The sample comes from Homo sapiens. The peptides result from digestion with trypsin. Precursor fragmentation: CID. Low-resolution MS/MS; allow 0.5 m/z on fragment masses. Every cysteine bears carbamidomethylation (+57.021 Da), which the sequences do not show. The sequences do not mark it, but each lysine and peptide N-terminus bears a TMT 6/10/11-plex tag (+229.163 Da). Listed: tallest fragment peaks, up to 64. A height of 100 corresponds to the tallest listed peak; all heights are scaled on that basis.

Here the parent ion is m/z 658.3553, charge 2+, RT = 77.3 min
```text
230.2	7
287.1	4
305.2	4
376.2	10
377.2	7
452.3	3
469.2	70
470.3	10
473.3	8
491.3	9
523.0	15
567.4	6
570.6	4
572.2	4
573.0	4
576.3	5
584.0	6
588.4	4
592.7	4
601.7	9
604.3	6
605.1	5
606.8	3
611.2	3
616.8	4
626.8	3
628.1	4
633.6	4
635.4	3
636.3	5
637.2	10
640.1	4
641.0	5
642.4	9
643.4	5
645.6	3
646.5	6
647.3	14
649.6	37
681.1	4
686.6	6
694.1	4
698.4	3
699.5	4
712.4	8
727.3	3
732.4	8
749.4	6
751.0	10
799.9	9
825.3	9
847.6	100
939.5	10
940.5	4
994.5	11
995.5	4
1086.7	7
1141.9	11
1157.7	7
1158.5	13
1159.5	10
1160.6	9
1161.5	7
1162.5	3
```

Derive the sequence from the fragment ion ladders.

Precursor m/z 658.3553, charge 2+, neutral mass 1314.696 Da.

From the C-terminus, the y series, with water plus one proton (19.018) as its origin:
y(n) 469.2: +450.2 = a gap, not read here
y(n) 712.4: +243.2 = a gap, perhaps D + Q, or E + N, or G + W, or R + S
y(n) 825.3: +112.9 = L/I
y(n) 939.5: +114.2 = N
Interval from the last y ion to the full peptide (MH+): 376.2 = F with the terminal +229.16

b ladder, starting at 1.007 for a proton, read from the N-terminus:
b2 491.3: +490.3 = a gap, perhaps C(+57.02) + T, or F + N, or M(+15.99) + N, after taking off the terminal +229.16
b3 604.3: +113.0 = L/I
b4 732.4: +128.1 = Q
b5 847.6: +115.2 = D
b6 994.5: +146.9 = F
From the final b ion to the full peptide (MH+, water subtracted): 303.2 = a gap, perhaps F + R, or M(+15.99) + R

Reading, N- to C-terminus: FNLQDF<gap 303.2> (unresolved stretches are given as masses). Mass does not tell L from I, so L stands for either.

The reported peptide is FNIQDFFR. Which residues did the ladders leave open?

FR accounts for the 303.2 gap (calc. 303.170).
Total: 1314.692 Da calculated, 1314.696 Da from the precursor.

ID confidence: 0.99
Assignments:
m/z 847.6: b5
m/z 469.2: y3
m/z 649.6: precursor-H2O++
m/z 994.5: b6
m/z 939.5: y7
m/z 470.3: y3 iso1
m/z 825.3: y6
m/z 491.3: b2
m/z 473.3: b2-H2O
m/z 712.4: y5
m/z 732.4: b4
m/z 604.3: b3
m/z 576.3: a3
m/z 305.2: y2-NH3
m/z 995.5: b6 iso1
m/z 940.5: y7 iso1